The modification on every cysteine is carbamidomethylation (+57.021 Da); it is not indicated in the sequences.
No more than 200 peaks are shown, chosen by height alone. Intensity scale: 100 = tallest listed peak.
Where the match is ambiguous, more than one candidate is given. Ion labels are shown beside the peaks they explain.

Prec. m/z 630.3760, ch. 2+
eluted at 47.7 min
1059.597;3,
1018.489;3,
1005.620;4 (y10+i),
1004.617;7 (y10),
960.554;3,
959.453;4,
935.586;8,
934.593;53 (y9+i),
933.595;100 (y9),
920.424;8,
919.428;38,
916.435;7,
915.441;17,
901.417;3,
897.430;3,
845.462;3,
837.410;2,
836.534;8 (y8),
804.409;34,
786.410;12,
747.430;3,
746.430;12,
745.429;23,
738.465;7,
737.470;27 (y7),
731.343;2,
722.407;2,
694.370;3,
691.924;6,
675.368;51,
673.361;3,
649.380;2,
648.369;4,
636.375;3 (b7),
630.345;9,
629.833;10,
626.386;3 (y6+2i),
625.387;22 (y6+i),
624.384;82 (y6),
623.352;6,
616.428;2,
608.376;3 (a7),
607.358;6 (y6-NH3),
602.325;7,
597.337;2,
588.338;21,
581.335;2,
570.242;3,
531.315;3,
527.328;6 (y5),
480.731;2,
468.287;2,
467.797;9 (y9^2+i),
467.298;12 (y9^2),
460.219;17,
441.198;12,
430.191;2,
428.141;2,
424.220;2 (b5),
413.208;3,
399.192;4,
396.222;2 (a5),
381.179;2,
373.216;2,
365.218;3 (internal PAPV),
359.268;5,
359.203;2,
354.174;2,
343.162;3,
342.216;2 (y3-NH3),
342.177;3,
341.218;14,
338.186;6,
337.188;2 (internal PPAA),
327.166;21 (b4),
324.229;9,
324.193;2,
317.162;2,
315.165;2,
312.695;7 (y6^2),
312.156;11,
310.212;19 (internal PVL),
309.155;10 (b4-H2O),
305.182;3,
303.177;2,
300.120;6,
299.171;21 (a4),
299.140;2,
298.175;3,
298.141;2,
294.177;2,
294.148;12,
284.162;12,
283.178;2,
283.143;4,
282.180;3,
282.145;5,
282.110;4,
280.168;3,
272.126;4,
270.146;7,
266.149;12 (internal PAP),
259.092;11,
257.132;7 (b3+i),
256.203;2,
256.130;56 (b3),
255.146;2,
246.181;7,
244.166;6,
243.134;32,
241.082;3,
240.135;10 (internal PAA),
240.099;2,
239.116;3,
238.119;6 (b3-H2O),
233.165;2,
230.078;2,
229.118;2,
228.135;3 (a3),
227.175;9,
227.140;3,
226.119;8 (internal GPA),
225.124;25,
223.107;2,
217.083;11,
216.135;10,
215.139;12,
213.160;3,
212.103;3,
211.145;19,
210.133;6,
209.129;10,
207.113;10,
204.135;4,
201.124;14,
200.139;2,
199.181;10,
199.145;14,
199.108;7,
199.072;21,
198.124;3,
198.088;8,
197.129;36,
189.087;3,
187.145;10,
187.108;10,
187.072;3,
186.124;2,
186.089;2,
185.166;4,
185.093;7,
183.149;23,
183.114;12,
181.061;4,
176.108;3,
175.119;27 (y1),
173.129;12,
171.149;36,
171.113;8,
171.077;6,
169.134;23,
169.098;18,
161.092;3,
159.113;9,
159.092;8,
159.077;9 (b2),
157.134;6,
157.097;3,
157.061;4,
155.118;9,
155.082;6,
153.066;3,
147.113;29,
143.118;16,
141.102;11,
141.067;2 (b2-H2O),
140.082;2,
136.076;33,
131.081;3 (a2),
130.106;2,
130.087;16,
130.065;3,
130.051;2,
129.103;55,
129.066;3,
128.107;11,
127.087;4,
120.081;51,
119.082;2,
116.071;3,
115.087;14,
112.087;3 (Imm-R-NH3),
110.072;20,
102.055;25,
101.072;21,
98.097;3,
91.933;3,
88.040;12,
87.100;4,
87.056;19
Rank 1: TGPAPVLPPAALR [confident, 99%]
PTMs: none
Elemental formula: C58H98N16O15
Monoisotopic mass: 1258.7398 Da
Precursor mass error: -1.8 ppm
Intensity explained: 29%
From protein: KH domain-containing RNA-binding protein QKI (QKI, Q96PU8)
Protein positions: 230-242
Taxon: Homo sapiens
Peptide ends: one end was not made by the enzyme
Residues the ladder does not order: T1-G2, P9-L12

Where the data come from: Sample: Homo sapiens. Sample details: strain: THP-1; material: nuclear lysate; treatment: anti-QKI5 immunoprecipitation. The sample was digested using trypsin. Precursors were fragmented using HCD; instrument: Q Exactive.